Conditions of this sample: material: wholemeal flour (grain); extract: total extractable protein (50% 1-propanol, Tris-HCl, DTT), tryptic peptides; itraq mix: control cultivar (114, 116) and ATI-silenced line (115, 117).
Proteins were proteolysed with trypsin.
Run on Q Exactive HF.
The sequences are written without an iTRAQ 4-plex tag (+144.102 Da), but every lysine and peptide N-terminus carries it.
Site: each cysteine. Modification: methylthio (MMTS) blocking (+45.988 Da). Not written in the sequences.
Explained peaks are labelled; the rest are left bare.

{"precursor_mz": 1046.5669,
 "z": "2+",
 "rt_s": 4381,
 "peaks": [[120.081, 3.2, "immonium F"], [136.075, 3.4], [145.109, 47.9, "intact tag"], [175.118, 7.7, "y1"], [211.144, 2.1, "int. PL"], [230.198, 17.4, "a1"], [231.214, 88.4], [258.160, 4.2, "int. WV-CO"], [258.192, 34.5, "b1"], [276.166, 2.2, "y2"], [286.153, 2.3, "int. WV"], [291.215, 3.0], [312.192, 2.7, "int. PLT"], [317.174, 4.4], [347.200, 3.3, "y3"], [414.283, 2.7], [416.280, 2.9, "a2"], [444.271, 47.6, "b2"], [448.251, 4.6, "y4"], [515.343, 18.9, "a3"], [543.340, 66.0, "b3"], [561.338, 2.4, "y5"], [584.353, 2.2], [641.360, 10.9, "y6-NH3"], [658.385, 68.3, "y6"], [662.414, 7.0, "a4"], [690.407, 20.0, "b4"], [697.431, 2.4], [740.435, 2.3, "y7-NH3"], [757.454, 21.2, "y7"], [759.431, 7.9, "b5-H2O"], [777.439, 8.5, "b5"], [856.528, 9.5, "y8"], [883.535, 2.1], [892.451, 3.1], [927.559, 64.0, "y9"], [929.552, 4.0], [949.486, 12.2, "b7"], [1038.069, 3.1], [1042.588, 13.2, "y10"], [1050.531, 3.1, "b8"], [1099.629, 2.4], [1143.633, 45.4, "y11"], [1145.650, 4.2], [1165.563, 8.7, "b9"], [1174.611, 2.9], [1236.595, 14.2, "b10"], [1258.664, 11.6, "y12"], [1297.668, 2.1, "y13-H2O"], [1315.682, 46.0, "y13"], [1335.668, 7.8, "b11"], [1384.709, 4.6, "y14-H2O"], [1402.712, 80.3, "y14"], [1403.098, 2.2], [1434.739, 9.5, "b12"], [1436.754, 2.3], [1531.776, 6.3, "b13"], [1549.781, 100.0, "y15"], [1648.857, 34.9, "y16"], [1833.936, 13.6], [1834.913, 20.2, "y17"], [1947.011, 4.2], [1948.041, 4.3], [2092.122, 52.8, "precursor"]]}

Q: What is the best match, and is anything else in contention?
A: {"IWVFSGDTDAVVPLTATR": 0.99}